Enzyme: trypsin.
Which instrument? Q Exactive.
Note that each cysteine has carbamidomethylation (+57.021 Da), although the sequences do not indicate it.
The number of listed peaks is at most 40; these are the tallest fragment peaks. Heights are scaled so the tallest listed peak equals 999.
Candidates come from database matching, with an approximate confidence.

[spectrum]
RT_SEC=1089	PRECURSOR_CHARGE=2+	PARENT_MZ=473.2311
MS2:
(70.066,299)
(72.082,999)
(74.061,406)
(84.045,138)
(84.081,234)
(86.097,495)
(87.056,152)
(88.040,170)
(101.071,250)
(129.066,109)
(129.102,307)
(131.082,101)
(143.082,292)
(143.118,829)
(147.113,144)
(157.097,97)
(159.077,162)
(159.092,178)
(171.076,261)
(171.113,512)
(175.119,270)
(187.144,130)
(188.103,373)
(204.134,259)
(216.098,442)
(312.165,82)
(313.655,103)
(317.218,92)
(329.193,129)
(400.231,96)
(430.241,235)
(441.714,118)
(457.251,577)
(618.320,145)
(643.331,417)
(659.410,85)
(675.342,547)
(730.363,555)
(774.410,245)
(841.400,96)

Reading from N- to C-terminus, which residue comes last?
Arginine, symbol R.

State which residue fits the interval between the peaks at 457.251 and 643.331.
gap=186.080; residue=tryptophan (W); residue mass=186.079

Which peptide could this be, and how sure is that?
NTSWGAGPR
How sure: secure

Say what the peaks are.
y5: 457.251
y7: 730.363
b2: 216.098
y6: 643.331
immonium T: 74.061
a2: 188.103
immonium P: 70.066
y1: 175.119
immonium W: 159.092
a1: 87.056
y3: 329.193
y6-NH3++: 313.655
y4: 400.231
y3-NH3: 312.165

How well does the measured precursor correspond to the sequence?
Against the calculated m/z of 473.2305, the error is +1.3 ppm.